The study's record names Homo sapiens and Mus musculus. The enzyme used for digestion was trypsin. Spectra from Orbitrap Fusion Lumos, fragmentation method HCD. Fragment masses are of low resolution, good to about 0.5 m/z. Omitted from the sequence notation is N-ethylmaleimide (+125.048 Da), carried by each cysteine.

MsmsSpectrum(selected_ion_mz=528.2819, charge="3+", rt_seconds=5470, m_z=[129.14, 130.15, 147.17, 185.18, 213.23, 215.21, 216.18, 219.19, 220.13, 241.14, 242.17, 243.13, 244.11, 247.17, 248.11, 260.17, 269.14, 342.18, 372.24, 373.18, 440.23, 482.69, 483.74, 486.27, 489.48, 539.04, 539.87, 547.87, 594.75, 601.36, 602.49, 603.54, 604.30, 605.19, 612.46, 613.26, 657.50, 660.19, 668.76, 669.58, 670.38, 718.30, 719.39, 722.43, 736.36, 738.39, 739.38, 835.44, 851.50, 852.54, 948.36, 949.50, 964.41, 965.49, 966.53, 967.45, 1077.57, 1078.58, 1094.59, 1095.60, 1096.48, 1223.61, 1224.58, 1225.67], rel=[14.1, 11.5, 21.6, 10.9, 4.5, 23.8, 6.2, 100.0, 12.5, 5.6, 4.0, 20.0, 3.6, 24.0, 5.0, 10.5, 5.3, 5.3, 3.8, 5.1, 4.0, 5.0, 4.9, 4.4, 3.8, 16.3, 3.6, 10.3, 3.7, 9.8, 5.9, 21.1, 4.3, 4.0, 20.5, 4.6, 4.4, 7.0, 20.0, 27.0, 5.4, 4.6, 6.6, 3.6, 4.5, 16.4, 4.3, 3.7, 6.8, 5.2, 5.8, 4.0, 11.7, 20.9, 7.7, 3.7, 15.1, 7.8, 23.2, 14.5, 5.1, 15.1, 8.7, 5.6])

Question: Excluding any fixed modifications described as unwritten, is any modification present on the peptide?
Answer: None to report.

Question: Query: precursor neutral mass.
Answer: Applying (m/z − 1.00728) × 3 yields 1581.824 Da.

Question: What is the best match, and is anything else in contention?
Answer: FVIEENLHCIIK (99%)

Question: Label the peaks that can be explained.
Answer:
| m/z | ion |
|---|---|
| 147.17 | y(1) |
| 260.17 | y(2) |
| 373.18 | y(3) |
| 601.36 | y(4) |
| 738.39 | y(5) |
| 851.50 | y(6) |
| 965.49 | y(7) |
| 1094.59 | y(8) |
| 547.87 | y(8)++ |
| 1223.61 | y(9) |
| 612.46 | y(9)++ |
| 668.76 | y(10)++ |
| 718.30 | y(11)++ |
| 247.17 | b(2) |
| 129.14 | y(1)-H2O |
| 243.13 | y(2)-NH3 |
| 1077.57 | y(8)-NH3 |
| 539.04 | y(8)-H2O++ |
| 603.54 | y(9)-H2O++ |
| 342.18 | b(3)-H2O |
| 964.41 | b(8)-H2O |
| 219.19 | a(2) |
| 739.38 | y(5) 13C |
| 966.53 | y(7) 13C |
| 1078.58 | y(8)-NH3 13C |
| 1095.60 | y(8) 13C |
| 1224.58 | y(9) 13C |